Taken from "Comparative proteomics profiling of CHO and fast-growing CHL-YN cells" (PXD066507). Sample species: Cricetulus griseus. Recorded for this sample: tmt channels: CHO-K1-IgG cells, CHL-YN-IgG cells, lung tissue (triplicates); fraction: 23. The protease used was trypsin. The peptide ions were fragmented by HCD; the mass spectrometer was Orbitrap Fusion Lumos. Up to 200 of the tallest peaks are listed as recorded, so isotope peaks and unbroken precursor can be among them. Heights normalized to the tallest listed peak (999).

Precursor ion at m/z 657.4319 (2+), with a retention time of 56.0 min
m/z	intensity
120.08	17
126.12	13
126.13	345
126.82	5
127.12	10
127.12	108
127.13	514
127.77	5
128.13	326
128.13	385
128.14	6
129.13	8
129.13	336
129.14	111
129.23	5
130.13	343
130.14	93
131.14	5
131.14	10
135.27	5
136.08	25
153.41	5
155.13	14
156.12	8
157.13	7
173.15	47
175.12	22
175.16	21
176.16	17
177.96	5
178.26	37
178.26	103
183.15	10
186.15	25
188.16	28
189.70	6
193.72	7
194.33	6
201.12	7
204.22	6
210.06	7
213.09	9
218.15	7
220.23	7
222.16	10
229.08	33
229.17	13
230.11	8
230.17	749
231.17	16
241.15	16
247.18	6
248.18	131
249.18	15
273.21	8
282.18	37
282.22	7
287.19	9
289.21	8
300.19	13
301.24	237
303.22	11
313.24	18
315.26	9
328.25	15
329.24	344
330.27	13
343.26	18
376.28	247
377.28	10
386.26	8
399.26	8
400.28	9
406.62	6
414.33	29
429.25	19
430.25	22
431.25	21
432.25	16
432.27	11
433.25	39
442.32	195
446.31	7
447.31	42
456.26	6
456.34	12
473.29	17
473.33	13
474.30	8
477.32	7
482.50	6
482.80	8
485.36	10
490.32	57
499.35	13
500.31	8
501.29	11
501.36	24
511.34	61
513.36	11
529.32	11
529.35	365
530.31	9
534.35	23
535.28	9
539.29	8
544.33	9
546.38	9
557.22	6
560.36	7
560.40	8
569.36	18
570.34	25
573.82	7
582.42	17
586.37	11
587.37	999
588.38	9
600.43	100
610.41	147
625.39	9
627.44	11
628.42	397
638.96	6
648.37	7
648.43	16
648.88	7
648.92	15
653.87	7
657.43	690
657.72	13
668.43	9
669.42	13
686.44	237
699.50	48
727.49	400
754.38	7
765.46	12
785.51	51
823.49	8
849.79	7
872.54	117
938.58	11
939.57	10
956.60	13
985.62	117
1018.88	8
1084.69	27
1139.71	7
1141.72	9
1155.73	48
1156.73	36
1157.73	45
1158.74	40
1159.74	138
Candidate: (tmt)-VLSVVPNK(tmt), firm, 99%
Modifications: a TMT 6/10/11-plex tag on the N-terminus and a TMT 6/10/11-plex tag on K8
Precursor mass error: +0.6 ppm
Bond coverage: 7 of 7
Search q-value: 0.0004
Residues the ladder does not order: none
Peak annotations:
126.12	tag reporter
126.13	tag reporter
127.12	tag reporter
127.12	tag reporter
127.13	tag reporter
128.13	tag reporter
128.13	tag reporter
128.14	tag reporter
129.13	tag reporter
129.13	tag reporter
129.14	tag reporter
130.13	tag reporter
130.14	tag reporter
131.14	tag reporter
131.14	tag reporter
201.12	internal-LS
230.17	whole tag
231.17	whole tag 13C
282.18	internal-LSV-H2O
300.19	internal-LSV
301.24	a1
329.24	b1
376.28	y1
377.28	y1 13C
399.26	internal-LSVV
414.33	a2
442.32	b2
473.29	y2-NH3
490.32	y2
501.36	a3
511.34	b3-H2O
529.35	b3
569.36	y3-H2O
570.34	y3-NH3
587.37	y3
588.38	y3 13C
600.43	a4
610.41	b4-H2O
628.42	b4
648.43	p-H2O 2+
648.92	p-NH3 2+
657.43	p 2+
668.43	y4-H2O
669.42	y4-NH3
686.44	y4
699.50	a5
727.49	b5
785.51	y5
872.54	y6
938.58	b7
985.62	y7